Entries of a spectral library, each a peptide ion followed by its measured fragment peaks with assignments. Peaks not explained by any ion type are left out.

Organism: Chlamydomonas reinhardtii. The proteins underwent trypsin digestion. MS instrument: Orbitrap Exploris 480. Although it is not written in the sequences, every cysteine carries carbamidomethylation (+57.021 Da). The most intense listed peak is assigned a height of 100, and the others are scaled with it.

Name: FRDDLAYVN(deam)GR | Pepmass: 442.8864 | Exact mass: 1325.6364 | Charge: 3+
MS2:
158.093	36 "y(1)-NH3";
175.120	99 "y(1)";
232.141	100 "y(2)";
330.142	17 "y(3)-NH3";
347.168	99 "y(3)";
446.236	49 "y(4)";
534.231	63 "b(4)";
609.299	21 "y(5)";
647.316	30 "b(5)";
690.355	12 "a(6)";
718.354	35 "b(6)"
END
Probability: 0.99